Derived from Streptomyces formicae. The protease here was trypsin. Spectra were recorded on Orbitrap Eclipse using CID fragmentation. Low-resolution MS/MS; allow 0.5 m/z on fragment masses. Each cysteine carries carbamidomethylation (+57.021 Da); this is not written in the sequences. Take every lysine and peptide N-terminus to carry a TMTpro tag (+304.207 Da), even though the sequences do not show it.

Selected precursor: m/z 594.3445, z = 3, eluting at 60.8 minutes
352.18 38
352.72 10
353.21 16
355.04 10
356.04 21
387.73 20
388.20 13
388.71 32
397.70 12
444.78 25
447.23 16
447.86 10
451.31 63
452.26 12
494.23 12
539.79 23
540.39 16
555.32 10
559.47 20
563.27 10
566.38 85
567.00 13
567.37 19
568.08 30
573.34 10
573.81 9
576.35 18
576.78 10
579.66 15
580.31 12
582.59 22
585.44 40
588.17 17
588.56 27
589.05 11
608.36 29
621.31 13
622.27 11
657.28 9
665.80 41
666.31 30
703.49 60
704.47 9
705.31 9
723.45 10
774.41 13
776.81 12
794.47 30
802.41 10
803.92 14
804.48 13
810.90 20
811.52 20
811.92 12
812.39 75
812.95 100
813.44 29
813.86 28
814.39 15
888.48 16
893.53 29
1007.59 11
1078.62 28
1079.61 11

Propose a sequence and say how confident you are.
AFVTAVNAHDK
Match probability: 99%
Next best: none

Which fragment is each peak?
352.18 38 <y3++>
352.72 10 <none>
353.21 16 <none>
355.04 10 <none>
356.04 21 <none>
387.73 20 <none>
388.20 13 <none>
388.71 32 <b5-H2O++>
397.70 12 <b5++>
444.78 25 <y5++>
447.23 16 <b6++>
447.86 10 <none>
451.31 63 <y1>
452.26 12 <y1 13C>
494.23 12 <y6++>
539.79 23 <b8++>
540.39 16 <none>
555.32 10 <none>
559.47 20 <none>
563.27 10 <none>
566.38 85 <y2>
567.00 13 <none>
567.37 19 <none>
568.08 30 <none>
573.34 10 <none>
573.81 9 <none>
576.35 18 <none>
576.78 10 <none>
579.66 15 <none>
580.31 12 <y8++>
582.59 22 <none>
585.44 40 <none>
588.17 17 <none>
588.56 27 <precursor-H2O+++>
589.05 11 <none>
608.36 29 <b9++>
621.31 13 <none>
622.27 11 <none>
657.28 9 <none>
665.80 41 <b10++>
666.31 30 <none>
703.49 60 <y3 or y10++>
704.47 9 <none>
705.31 9 <none>
723.45 10 <b4>
774.41 13 <y4>
776.81 12 <none>
794.47 30 <b5>
802.41 10 <none>
803.92 14 <none>
804.48 13 <none>
810.90 20 <none>
811.52 20 <none>
811.92 12 <none>
812.39 75 <none>
812.95 100 <none>
813.44 29 <none>
813.86 28 <none>
814.39 15 <none>
888.48 16 <y5>
893.53 29 <b6>
1007.59 11 <b7>
1078.62 28 <b8>
1079.61 11 <b8 13C>

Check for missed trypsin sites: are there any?
There are none.

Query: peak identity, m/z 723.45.
m/z 723.45 is labelled b4, which refers to the first 4 residues (AFVT), charge 1+.

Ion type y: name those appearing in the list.
y1, y2, y3, y4, y5, y6 and y8.

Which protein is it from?
SnoaL-like domain-containing protein (KY5_2292c, A0A291Q694), residues 15 to 25.